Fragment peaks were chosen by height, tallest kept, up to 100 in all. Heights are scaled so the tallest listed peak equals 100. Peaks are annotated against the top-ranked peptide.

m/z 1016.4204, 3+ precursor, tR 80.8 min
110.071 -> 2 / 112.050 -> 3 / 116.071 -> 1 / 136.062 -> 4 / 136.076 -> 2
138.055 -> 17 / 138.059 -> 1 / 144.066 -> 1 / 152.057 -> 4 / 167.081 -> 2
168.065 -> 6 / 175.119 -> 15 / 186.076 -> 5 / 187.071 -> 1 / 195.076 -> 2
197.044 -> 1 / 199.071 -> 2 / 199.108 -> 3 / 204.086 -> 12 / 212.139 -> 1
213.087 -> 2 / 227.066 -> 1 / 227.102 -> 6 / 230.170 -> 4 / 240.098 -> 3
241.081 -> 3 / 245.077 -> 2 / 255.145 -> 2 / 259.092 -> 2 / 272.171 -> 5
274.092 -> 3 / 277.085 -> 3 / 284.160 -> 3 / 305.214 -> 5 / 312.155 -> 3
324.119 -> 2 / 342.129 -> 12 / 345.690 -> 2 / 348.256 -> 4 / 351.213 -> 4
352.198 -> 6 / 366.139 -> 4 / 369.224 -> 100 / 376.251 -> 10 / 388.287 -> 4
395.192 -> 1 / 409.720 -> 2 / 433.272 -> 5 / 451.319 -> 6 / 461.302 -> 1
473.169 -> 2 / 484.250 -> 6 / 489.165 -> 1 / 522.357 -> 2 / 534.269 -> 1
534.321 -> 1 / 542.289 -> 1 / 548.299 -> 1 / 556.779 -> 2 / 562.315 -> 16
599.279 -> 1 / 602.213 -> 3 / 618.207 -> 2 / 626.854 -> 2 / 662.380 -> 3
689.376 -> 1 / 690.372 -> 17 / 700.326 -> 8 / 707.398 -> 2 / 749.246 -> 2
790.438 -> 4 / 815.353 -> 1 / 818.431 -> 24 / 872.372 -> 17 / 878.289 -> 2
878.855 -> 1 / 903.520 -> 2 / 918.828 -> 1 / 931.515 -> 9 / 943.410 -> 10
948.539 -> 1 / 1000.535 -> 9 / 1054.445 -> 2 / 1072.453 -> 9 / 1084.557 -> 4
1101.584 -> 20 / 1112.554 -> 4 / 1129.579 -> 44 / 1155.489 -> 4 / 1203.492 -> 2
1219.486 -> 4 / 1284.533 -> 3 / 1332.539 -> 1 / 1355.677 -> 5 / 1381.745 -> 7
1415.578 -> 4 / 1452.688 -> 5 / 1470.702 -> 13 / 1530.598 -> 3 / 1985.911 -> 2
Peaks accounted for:
m/z 175.119: y1
m/z 187.071: internal GE
m/z 199.108: internal EP-CO
m/z 213.087: internal DP
m/z 227.066: internal ED-H2O
m/z 227.102: internal EP
m/z 245.077: internal ED
m/z 255.145: y2-NH3
m/z 272.171: y2
m/z 277.085: internal M[Oxidation]E
m/z 305.214: intact tag
m/z 324.119: internal PED-H2O
m/z 342.129: internal PED
m/z 348.256: a1
m/z 351.213: y3-H2O
m/z 352.198: y3-NH3
m/z 369.224: y3
m/z 376.251: b1
m/z 433.272: b2
m/z 484.250: y4
m/z 489.165: internal PEDM[Oxidation]
m/z 534.321: a3
m/z 562.315: b3
m/z 599.279: y5
m/z 618.207: internal PEDM[Oxidation]E
m/z 662.380: a4
m/z 690.372: b4
m/z 700.326: y6
m/z 749.246: internal PEDM[Oxidation]EM
m/z 790.438: a5
m/z 815.353: y7
m/z 818.431: b5
m/z 872.372: y8
m/z 903.520: a6
m/z 931.515: b6
m/z 943.410: y9
m/z 1000.535: b7-H3PO4
m/z 1054.445: y10-H2O
m/z 1072.453: y10
m/z 1129.579: b8-H3PO4
m/z 1203.492: y11
m/z 1332.539: y12
m/z 1355.677: b10-H3PO4
m/z 1415.578: y13-CH4SO
m/z 1470.702: b11-H3PO4
m/z 1530.598: y14-CH4SO
Peptide: [TMTpro]-AGEQQLS[Phospho]EPEDM[Oxidation]EMEAGDTDDPPR
Confidence: 0.90
Lower-ranked matches: [TMTpro]-AGEQQLS[Phospho]EPEDMEM[Oxidation]EAGDTDDPPR, 0.10
Mods: a TMTpro tag on the N-terminus, phosphorylation on S7 and oxidation on M12 | Molecular formula: C113[13C]7H189N30[15N]2O54PS2 | Monoisotopic mass: 3046.2381 Da | Intensity explained: 69% | Backbone bonds with an ion: 18 of 23 | Source protein: Ubiquitin carboxyl-terminal hydrolase 7 (Usp7, Q4VSI4) | Residues: 13-36 | Protein's organism: Rattus norvegicus | Order not shown by the fragments: S7-M12

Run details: Organism of origin: Rattus norvegicus. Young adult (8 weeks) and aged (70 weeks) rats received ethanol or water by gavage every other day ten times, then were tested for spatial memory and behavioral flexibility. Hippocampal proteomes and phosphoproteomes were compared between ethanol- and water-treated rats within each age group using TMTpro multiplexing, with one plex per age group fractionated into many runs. Sample details: material: hippocampus; time: aged (70 weeks old at start); extract: phosphopeptide enrichment; tmt mix: ethanol gavage and water gavage rats; fraction: 11. Protease: trypsin. The instrument was Q Exactive HF.